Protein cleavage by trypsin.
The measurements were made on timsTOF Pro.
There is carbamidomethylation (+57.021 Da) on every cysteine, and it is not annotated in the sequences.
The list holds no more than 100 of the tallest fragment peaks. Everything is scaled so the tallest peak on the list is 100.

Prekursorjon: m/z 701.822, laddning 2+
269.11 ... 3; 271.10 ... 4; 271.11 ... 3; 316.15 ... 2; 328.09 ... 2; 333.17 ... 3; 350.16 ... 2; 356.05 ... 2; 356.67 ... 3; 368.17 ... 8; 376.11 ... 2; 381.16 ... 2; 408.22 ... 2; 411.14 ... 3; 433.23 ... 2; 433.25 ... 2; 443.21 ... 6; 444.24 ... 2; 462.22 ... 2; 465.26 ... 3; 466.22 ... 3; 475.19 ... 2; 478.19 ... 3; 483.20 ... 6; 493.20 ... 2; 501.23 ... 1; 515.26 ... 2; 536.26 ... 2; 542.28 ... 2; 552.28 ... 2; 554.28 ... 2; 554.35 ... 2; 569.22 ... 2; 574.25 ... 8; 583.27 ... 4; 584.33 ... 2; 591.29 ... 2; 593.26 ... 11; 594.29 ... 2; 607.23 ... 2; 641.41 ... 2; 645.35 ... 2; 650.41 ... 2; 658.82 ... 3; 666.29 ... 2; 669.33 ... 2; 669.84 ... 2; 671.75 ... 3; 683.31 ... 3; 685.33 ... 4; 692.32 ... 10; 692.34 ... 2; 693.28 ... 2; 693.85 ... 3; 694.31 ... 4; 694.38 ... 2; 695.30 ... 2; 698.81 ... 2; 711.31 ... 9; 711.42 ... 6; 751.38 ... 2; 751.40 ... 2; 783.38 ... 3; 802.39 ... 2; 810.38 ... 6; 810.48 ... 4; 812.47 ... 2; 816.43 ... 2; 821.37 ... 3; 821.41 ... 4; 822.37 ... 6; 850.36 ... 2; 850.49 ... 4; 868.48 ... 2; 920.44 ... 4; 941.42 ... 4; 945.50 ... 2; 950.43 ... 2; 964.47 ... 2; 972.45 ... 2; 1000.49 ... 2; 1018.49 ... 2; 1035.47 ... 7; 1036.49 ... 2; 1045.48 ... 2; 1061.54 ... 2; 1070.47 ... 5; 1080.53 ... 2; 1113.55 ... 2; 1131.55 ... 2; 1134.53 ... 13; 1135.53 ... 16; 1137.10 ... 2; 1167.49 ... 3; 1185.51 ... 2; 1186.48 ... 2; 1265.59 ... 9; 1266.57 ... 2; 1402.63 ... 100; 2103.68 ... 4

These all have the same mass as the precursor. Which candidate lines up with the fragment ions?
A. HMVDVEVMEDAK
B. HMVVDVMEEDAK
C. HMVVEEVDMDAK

HMVDVEVMEDAK, option A. Matched b and y ions: 17 for A, 12 for B and 9 for C.

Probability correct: 0.99
Ion assignments:
333.17,y3
462.22,y4
593.26,y5
692.32,y6
821.37,y7
920.44,y8
1035.47,y9
1134.53,y10
1265.59,y11
269.11,b2
368.17,b3
483.20,b4
711.31,b6
810.38,b7
941.42,b8
1070.47,b9
1185.51,b10
316.15,y3-NH3
350.16,b3-H2O
1167.49,b10-H2O
683.31,a6
1402.63,precursor
443.21,internal VDVE
1135.53,y10 M+1